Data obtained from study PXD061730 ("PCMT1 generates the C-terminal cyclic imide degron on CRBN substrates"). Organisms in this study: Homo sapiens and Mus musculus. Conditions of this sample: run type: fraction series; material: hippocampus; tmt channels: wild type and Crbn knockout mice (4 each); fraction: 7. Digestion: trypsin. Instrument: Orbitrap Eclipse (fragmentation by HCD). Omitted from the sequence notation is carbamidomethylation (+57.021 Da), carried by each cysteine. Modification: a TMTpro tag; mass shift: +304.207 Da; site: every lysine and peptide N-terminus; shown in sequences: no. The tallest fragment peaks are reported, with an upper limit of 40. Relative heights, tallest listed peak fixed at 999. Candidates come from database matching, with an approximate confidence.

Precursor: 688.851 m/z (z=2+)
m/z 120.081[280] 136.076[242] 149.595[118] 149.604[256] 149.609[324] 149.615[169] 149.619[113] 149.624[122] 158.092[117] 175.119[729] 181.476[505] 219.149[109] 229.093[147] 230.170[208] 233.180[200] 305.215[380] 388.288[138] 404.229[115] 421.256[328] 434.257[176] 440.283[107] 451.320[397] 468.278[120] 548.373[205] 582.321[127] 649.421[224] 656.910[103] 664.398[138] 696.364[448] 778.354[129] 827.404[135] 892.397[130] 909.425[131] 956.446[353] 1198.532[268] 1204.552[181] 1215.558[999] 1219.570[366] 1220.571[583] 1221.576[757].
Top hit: YNNMEFVR (0.99)
Mods: only the fixed ones
Elemental formula: C55[13C]7H94N14[15N]2O17S
Bond coverage: 6 of 7
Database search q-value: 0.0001
Stretches of unproven order: F6-V7
Interpreted peaks:
- y1, 175.119
- b3, 696.364
- intact tag, 305.215
- b5, 956.446
- y3, 421.256
- F immonium, 120.081
- Y immonium, 136.076
- b4, 827.404
- y7, 909.425
- y7-NH3, 892.397
- y6-NH3, 778.354
- b2, 582.321
- b1, 468.278
- y1-NH3, 158.092
- y3-NH3, 404.229
- a1, 440.283